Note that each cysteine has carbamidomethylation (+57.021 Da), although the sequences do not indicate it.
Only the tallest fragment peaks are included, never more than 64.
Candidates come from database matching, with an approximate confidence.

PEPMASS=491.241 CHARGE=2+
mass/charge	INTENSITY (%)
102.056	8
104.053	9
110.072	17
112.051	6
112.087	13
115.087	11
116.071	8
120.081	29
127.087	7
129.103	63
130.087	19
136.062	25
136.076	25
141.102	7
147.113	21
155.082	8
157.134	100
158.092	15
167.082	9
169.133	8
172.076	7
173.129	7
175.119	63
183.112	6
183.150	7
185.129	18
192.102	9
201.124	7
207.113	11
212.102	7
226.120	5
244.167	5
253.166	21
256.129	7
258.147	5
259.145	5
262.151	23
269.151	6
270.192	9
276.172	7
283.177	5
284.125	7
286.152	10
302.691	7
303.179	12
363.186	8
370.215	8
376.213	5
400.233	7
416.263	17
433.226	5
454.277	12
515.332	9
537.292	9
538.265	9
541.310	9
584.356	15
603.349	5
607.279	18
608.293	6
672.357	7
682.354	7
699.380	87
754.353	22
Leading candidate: AIDS(+79.97)VLQR
Confidence: confident
Modifications: phosphorylation on S4
Elemental formula: C38H69N12O16P
Monoisotopic mass: 980.4692 Da
Share of listed intensity explained: 38%
Observed mass: 980.467 Da
Matched peaks: y1 (175.119) | y2 (303.179) | y3 (416.263) | y4 (515.332) | b2 (185.129) | y1-NH3 (158.092) | y2-NH3 (286.152) | y5-H3PO4 (584.356) | y6-H3PO4 (699.380) | a2 (157.134) | immonium R-NH3 (112.087)

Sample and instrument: In terms of species, the sample is from Neurospora crassa. Sample details: strain: FGSC 2489; genotype: wild type; medium: Vogel's salts, pre-grown on 2% sucrose; treatment: D-xylose; dose: 2 mM; time: 2 minute; extract: IMAC phosphopeptide enrichment. Spectrometer: Q Exactive.